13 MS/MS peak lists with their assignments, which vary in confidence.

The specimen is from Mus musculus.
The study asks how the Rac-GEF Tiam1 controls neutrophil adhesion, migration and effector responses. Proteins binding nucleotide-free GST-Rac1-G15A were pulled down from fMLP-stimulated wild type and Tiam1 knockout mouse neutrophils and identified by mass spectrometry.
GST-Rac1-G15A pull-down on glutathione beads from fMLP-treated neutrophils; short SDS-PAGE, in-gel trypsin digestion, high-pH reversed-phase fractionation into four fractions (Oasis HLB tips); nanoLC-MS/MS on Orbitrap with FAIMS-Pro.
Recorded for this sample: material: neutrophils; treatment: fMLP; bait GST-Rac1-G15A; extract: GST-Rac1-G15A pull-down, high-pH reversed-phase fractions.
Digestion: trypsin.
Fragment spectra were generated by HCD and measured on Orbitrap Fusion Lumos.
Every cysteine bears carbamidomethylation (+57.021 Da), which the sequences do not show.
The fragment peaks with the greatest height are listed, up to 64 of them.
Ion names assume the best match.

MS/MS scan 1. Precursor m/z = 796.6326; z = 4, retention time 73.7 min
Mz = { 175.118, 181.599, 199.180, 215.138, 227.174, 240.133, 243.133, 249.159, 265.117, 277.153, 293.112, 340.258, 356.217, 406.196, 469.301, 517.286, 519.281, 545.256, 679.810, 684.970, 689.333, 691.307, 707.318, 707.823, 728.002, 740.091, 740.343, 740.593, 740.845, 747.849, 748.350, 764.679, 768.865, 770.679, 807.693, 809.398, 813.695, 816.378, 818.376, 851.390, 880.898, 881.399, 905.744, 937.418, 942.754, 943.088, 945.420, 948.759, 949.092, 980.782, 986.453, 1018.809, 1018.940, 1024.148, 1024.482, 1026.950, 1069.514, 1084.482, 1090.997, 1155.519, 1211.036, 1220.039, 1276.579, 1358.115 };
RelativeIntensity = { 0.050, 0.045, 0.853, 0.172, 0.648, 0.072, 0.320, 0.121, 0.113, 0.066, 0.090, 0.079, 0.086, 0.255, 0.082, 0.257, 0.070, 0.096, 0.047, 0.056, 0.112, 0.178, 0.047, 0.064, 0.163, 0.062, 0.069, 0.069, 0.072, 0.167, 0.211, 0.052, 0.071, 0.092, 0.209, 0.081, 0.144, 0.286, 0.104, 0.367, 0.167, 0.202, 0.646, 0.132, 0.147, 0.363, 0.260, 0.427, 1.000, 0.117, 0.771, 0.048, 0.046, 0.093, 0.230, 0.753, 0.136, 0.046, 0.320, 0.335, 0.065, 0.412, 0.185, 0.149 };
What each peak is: no assignments
Top candidate: unassigned
Measured neutral mass: 3182.501 Da

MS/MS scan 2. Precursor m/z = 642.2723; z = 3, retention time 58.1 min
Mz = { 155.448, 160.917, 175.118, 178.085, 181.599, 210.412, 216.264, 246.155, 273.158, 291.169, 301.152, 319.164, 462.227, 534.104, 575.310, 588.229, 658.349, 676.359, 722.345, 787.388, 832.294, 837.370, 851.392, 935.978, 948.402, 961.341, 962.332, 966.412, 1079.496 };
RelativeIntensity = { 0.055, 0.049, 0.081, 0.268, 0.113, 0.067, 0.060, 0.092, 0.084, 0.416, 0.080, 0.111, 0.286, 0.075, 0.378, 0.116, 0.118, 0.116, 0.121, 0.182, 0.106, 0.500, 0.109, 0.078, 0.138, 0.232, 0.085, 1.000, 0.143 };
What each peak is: no assignments
Top candidate: no confident match
Measured neutral mass: 1923.795 Da

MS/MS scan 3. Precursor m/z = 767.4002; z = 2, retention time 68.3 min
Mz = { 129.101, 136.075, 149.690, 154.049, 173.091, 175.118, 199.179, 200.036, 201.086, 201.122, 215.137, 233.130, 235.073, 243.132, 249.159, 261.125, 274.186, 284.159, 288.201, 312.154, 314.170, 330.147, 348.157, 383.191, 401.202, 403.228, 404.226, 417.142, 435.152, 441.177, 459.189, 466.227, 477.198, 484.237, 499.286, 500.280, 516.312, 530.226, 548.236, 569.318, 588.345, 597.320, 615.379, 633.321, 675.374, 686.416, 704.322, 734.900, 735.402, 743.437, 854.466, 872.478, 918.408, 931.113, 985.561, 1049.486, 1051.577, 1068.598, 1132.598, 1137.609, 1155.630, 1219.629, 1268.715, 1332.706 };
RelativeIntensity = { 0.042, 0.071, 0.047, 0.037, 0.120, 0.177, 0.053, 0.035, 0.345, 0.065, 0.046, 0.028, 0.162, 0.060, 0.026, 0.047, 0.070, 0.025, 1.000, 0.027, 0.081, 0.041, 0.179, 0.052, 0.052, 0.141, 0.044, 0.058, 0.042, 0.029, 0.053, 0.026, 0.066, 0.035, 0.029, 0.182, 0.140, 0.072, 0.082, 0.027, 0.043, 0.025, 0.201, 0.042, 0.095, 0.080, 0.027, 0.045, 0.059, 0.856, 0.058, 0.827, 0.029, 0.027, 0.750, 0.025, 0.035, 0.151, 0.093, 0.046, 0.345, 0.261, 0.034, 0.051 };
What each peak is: no assignments
Top candidate: no reliable match
Measured neutral mass: 1532.786 Da

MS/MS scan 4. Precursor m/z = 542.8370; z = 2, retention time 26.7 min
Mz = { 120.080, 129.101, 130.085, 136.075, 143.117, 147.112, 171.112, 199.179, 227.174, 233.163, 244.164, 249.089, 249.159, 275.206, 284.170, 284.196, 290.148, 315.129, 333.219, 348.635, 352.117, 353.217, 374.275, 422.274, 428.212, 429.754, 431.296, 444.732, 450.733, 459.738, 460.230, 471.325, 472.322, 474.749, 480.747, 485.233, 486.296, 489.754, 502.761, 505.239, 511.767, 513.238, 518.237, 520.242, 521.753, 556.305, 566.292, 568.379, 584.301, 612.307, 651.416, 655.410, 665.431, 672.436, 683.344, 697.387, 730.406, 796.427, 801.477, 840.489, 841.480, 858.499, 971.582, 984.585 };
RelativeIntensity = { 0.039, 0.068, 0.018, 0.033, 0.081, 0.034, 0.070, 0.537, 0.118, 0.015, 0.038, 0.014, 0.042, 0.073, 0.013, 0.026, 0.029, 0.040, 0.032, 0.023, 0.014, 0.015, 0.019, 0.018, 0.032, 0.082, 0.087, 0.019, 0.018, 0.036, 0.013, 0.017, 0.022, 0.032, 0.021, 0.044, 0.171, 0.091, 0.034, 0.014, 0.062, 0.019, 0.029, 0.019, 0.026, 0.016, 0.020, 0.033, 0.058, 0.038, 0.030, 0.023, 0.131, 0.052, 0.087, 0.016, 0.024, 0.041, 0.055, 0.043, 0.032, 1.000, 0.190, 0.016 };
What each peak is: 147.112 [y1] | 275.206 [y2] | 801.477 [y7] | 858.499 [y8] | 429.754 [y8++] | 971.582 [y9] | 486.296 [y9++] | 227.174 [b2] | 284.196 [b3] | 697.387 [b7] | 129.101 [y1-H2O] | 130.085 [y1-NH3] | 840.489 [y8-H2O] | 841.480 [y8-NH3] | 199.179 [a2] | 143.117 [LG-CO internal] | 171.112 [LG internal]
Top candidate: LLGNIDALKK (90%)
Mods: none
Backbone bonds with an ion: 6 of 9
Measured neutral mass: 1083.659 Da

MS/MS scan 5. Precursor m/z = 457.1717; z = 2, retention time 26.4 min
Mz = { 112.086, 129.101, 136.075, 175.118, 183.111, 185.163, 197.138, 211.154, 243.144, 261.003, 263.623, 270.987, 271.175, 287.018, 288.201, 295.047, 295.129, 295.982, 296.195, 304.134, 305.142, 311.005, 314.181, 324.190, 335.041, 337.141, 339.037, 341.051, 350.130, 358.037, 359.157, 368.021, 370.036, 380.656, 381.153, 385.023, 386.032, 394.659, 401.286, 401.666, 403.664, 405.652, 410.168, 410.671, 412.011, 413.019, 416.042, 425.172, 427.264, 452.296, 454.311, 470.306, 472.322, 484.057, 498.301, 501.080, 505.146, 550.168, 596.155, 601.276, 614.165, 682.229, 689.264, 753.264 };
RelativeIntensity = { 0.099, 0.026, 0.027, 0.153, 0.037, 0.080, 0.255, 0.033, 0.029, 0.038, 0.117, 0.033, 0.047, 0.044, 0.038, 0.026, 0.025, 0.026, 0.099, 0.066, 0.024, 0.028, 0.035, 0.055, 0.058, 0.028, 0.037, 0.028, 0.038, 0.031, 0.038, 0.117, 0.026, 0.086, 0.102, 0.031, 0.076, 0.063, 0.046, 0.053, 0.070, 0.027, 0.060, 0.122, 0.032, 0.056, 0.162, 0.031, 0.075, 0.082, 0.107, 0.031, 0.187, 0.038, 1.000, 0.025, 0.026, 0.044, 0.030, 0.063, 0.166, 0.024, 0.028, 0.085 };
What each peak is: no assignments
Top candidate: no reliable match
Measured neutral mass: 912.329 Da

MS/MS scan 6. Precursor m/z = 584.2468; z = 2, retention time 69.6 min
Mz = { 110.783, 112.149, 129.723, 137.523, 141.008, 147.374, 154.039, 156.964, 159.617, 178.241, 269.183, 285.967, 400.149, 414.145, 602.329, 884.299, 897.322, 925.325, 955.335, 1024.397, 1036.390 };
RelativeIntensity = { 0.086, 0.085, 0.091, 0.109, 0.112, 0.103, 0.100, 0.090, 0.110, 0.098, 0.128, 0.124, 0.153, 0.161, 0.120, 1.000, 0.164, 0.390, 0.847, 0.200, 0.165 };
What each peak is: no assignments
Top candidate: no confident match
Measured neutral mass: 1166.479 Da

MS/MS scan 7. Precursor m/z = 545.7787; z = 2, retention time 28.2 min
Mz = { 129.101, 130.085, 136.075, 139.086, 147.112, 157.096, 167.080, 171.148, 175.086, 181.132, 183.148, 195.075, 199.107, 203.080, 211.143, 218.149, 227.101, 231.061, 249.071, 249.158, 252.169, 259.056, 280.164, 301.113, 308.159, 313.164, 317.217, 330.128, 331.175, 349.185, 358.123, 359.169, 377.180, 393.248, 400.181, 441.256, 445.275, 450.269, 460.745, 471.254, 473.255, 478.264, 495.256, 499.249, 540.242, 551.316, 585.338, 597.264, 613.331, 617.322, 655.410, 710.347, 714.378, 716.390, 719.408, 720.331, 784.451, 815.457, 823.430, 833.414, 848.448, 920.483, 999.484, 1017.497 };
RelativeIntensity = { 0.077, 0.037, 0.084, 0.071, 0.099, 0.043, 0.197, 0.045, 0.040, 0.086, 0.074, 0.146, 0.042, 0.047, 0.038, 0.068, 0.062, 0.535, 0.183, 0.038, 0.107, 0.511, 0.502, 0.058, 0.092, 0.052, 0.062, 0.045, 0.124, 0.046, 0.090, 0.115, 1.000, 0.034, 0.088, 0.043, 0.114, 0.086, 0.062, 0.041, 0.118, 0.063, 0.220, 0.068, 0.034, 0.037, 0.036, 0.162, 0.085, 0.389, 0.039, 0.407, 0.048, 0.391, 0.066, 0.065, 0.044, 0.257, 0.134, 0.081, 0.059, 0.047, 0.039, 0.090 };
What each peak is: no assignments
Top candidate: unassigned
Measured neutral mass: 1089.543 Da

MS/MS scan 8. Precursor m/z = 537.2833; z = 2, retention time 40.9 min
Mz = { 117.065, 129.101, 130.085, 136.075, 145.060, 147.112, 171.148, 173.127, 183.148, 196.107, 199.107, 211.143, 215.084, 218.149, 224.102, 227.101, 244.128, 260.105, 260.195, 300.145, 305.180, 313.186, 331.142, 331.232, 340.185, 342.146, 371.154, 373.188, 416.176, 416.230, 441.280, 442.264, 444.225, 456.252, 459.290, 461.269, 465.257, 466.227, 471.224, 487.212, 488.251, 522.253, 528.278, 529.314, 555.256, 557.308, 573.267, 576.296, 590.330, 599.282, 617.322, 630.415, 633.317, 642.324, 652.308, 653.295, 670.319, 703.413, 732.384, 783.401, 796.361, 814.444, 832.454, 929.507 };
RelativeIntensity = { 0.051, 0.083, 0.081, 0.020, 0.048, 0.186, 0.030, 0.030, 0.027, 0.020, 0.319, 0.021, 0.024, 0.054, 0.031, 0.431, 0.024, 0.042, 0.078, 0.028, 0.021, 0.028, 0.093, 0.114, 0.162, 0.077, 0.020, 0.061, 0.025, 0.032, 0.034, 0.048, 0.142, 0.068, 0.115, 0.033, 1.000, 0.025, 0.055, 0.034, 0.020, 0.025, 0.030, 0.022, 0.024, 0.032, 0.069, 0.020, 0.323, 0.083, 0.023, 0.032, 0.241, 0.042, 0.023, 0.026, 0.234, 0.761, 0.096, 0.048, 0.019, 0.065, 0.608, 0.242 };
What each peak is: no assignments
Top candidate: no confident match
Measured neutral mass: 1072.552 Da

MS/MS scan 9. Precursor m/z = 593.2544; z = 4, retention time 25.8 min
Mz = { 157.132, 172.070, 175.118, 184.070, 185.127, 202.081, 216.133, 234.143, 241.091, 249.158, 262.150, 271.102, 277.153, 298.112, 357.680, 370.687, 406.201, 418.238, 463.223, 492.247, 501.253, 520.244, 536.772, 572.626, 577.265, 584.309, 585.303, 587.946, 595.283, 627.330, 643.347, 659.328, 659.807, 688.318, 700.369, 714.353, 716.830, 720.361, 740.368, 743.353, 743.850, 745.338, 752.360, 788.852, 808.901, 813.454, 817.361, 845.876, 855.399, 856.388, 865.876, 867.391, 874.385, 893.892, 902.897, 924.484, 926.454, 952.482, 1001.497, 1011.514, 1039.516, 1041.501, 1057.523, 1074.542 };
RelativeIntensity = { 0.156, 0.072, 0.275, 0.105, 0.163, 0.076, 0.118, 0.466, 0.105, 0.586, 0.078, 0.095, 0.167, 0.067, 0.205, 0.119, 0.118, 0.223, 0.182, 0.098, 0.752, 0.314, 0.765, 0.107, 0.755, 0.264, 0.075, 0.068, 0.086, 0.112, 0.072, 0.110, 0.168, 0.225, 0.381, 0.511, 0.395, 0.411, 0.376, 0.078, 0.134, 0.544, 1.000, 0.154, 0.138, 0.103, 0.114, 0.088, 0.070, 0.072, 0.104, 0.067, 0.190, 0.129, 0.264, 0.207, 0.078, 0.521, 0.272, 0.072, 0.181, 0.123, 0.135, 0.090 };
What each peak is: no assignments
Top candidate: not identified
Measured neutral mass: 2368.988 Da

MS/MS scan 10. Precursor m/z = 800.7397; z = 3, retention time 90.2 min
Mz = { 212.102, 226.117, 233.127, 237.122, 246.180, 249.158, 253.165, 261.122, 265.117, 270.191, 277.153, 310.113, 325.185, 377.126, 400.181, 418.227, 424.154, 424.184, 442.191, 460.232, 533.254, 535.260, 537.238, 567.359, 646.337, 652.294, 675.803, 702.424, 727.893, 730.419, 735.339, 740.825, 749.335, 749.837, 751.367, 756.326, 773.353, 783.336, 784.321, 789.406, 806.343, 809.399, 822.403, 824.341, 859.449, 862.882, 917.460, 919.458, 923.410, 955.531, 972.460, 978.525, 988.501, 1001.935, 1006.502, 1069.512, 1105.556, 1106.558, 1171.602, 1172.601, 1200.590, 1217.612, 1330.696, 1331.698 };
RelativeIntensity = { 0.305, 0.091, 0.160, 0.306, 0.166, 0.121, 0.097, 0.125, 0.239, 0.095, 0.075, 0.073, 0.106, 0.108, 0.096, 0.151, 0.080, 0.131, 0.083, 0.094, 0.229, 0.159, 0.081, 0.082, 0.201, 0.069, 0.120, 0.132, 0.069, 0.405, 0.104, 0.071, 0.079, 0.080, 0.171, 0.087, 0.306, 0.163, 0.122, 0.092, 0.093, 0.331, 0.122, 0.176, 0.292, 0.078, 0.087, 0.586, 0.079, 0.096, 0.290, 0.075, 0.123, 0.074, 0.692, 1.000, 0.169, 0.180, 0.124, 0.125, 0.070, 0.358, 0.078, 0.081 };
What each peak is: no assignments
Top candidate: none found
Measured neutral mass: 2399.197 Da

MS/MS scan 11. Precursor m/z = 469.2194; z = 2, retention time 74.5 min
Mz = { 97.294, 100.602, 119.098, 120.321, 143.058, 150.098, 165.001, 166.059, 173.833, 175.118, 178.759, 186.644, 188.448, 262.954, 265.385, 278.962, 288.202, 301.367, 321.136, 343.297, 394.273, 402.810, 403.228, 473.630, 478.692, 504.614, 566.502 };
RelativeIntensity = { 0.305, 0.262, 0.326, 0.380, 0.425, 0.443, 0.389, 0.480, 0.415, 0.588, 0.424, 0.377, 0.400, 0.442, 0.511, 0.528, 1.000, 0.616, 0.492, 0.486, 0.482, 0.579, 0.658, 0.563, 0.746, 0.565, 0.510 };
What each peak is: no assignments
Top candidate: unassigned
Measured neutral mass: 936.424 Da

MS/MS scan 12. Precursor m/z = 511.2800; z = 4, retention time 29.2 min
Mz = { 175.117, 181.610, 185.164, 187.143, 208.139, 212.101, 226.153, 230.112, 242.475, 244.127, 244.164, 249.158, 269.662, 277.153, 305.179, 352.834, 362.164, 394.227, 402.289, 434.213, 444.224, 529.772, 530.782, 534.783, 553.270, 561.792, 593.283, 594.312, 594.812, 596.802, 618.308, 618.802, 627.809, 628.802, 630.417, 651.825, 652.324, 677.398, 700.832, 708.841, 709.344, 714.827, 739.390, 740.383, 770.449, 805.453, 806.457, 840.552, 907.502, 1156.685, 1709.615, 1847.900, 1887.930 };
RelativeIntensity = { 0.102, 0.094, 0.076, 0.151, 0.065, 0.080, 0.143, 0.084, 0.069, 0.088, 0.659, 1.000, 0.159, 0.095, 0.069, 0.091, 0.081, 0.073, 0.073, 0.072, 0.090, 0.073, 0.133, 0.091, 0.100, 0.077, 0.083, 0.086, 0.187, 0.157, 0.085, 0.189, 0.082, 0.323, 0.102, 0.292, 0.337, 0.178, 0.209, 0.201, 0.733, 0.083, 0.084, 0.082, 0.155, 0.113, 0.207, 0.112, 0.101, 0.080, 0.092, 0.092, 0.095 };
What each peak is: no assignments
Top candidate: unassigned
Measured neutral mass: 2041.091 Da

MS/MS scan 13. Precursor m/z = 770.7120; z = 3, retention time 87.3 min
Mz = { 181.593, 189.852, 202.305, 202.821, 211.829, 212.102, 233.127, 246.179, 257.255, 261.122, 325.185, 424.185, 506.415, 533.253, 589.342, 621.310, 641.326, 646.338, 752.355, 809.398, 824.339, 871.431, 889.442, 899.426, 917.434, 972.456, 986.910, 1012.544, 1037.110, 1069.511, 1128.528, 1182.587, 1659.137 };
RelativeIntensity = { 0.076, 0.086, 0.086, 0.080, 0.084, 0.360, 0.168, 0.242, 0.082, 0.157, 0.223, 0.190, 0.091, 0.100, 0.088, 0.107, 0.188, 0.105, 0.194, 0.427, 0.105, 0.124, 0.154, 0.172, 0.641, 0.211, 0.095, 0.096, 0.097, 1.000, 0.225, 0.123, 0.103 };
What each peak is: no assignments
Top candidate: unknown
Measured neutral mass: 2309.114 Da